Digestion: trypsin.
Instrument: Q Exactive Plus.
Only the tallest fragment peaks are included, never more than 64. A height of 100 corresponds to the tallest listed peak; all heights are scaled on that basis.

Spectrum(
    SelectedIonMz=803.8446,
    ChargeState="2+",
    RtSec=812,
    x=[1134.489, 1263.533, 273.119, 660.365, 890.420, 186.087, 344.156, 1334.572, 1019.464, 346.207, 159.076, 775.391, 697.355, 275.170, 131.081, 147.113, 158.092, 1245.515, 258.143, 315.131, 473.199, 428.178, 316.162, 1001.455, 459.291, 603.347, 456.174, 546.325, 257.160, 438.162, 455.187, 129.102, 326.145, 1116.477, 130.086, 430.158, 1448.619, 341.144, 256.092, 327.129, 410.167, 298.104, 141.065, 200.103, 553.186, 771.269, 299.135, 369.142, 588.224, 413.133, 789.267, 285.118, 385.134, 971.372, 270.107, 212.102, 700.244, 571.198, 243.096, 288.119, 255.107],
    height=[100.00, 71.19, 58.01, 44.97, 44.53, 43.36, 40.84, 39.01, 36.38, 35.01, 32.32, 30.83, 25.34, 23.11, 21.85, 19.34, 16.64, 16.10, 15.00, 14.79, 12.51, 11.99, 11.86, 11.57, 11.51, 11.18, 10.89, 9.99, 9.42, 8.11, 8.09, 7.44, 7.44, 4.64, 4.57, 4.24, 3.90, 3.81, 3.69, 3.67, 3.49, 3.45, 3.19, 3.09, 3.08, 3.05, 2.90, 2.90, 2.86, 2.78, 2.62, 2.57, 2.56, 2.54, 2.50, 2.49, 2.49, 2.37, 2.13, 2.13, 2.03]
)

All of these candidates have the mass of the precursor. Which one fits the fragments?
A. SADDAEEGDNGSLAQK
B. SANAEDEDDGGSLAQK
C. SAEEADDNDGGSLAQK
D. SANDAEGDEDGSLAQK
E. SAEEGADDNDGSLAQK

SANAEDEDDGGSLAQK, option B.

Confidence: 99%
Labelled peaks:
* 129.102 = y1-H2O
* 130.086 = y1-NH3
* 131.081 = a2
* 141.065 = b2-H2O
* 147.113 = y1
* 158.092 = internal AN-CO
* 159.076 = b2
* 186.087 = internal AN
* 200.103 = internal AQ
* 255.107 = b3-H2O
* 256.092 = b3-NH3
* 257.160 = y2-H2O
* 258.143 = y2-NH3
* 273.119 = b3
* 275.170 = y2
* 315.131 = internal NAE
* 316.162 = a4
* 326.145 = b4-H2O
* 327.129 = b4-NH3
* 344.156 = b4
* 346.207 = y3
* 430.158 = internal NAED
* 455.187 = b5-H2O
* 456.174 = b5-NH3
* 459.291 = y4
* 473.199 = b5
* 546.325 = y5
* 571.198 = b6-NH3
* 588.224 = b6
* 603.347 = y6
* 660.365 = y7
* 700.244 = b7-NH3
* 775.391 = y8
* 890.420 = y9
* 1001.455 = y10-H2O
* 1019.464 = y10
* 1116.477 = y11-H2O
* 1134.489 = y11
* 1245.515 = y12-H2O
* 1263.533 = y12
* 1334.572 = y13
* 1448.619 = y14